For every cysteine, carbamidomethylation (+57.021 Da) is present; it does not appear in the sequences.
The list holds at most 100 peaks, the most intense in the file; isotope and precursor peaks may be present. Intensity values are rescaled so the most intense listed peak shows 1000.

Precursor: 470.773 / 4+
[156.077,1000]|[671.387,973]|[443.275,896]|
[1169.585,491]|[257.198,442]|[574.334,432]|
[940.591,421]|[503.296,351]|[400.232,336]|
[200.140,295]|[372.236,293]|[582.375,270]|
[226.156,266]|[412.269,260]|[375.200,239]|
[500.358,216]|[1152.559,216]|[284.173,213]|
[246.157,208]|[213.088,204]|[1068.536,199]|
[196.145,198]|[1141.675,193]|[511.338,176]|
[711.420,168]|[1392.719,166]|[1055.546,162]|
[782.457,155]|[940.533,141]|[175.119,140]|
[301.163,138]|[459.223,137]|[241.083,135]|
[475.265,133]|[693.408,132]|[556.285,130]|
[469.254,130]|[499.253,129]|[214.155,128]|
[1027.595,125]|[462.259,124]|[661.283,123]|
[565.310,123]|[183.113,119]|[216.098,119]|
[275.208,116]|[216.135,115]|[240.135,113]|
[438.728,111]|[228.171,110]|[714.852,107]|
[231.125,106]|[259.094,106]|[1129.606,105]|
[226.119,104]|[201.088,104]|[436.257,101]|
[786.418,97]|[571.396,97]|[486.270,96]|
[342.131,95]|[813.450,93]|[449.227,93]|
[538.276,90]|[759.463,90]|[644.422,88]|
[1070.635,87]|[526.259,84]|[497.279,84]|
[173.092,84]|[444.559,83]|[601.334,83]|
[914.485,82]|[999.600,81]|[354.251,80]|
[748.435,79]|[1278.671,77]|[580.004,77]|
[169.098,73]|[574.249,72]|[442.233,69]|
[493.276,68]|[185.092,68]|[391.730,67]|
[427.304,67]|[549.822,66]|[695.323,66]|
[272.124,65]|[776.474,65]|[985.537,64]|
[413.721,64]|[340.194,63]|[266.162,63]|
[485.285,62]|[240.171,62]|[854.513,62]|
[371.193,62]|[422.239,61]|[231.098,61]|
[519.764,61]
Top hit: AAKNTEKKNLAEAVKKH
Match probability: 0.99
Mods: none
Formula: C81H142N26O25
Monoisotopic mass: 1879.0639 Da
Cleavages seen: 12 of 16
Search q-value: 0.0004
Cleavage: one end was not made by the enzyme
Explained peaks: 156.077 (y1), 582.375 (y5), 412.269 (y3), 284.173 (y2), 511.338 (y4), 711.420 (y6), 782.457 (y7), 693.408 (y6-18), 436.257 (b8^2), 486.270 (b5), 748.435 (y13^2), 580.004 (y15^3), 493.276 (b9^2), 391.730 (y7^2), 549.822 (b10^2), 985.537 (b9), 266.162 (y2-18)

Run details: Sample organism: Caenorhabditis elegans. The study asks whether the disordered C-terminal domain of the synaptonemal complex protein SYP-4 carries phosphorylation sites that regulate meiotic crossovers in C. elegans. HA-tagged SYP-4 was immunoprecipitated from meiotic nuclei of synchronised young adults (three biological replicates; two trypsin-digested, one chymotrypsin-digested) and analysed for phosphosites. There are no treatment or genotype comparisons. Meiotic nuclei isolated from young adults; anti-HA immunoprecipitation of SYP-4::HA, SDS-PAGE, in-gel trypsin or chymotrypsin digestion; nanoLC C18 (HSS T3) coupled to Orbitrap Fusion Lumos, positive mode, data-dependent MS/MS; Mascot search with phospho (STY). Sample details: strain: syp-4::ha(ie29); gfp::cosa-1(meIs8); genotype: HA-tagged SYP-4, GFP-tagged COSA-1; material: meiotic nuclei from germline; time: young adult (48 hours after L1); medium: peptone-enriched nematode growth medium with E. coli OP50; treatment: bait: anti-HA antibody (SYP-4::HA); extract: anti-HA immunoprecipitation, in-gel digestion. Protein digestion was performed with chymotrypsin.